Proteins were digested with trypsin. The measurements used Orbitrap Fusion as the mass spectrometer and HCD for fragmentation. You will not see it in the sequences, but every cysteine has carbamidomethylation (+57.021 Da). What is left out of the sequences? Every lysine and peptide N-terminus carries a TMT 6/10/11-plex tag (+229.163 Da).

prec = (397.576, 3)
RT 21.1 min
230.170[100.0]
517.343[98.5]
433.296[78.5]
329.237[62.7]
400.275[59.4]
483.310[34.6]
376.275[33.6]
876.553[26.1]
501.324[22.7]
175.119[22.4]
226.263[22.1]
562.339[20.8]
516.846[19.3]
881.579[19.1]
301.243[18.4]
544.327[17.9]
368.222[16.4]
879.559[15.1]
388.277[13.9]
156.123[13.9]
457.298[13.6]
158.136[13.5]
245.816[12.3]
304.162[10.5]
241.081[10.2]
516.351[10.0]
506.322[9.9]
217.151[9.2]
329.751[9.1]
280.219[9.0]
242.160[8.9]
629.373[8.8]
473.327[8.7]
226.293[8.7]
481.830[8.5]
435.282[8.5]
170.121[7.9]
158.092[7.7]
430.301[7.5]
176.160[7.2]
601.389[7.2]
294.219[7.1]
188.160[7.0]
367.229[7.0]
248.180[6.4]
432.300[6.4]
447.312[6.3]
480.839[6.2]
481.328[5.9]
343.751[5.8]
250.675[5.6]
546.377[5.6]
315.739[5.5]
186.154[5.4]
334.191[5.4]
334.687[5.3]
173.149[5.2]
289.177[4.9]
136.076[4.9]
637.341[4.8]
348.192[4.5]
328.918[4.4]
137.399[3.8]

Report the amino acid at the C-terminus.
Residue: lysine (K).

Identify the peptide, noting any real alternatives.
VATQEGK, 0.98

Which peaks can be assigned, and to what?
[(230.17, "cleaved tag"), (433.30, "y2"), (329.24, "b1"), (400.28, "b2"), (483.31, "b3-H2O"), (376.28, "y1"), (501.32, "b3"), (562.34, "y3"), (301.24, "a1"), (544.33, "y3-H2O"), (217.15, "y2^2"), (629.37, "b4"), (473.33, "a3"), (601.39, "a4")]

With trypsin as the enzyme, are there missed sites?
None were missed.

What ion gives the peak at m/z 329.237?
That's b1 at m/z 329.237, in other words the first residue (V), charge 1+.

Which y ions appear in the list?
y1, y2 and y3.